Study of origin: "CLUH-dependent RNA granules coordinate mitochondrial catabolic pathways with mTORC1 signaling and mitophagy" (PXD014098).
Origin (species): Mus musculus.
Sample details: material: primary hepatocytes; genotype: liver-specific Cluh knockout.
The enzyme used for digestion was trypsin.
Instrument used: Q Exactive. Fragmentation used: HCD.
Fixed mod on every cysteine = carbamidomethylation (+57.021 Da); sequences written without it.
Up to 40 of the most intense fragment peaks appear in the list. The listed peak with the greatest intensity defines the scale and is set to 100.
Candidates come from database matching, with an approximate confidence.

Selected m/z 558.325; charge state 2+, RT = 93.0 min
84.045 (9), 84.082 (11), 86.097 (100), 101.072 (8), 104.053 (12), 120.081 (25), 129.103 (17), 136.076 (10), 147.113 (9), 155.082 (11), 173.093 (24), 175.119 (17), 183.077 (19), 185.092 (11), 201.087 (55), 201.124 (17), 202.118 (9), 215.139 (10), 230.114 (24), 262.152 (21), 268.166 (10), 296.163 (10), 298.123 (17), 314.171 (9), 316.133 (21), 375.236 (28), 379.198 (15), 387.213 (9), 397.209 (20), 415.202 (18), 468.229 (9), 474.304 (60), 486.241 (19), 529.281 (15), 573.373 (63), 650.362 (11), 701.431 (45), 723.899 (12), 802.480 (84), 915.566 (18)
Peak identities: 175.119 y1+; 262.152 y2+; 375.236 y3+; 474.304 y4+; 573.373 y5+; 701.431 y6+; 802.480 y7+; 915.566 y8+; 201.087 b2+; 314.171 b3+; 183.077 b2-H2O+; 296.163 b3-H2O+; 397.209 b4-H2O+; 173.093 a2+; 201.124 internal-IS; 202.118 internal-TQ-CO; 215.139 internal-IT; 230.114 internal-TQ; 84.045 imm(Q-NH3); 86.097 imm(L/I); 101.072 imm(Q)
Candidates:
- Q(+0.98)AITQVVISR (0.99)
Modifications: deamidation on Q1
Elemental formula: C48H86N14O16
Backbone bonds with an ion: 8 of 9
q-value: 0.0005
Organism: Mus musculus
Precursor neutral mass: 1114.635 Da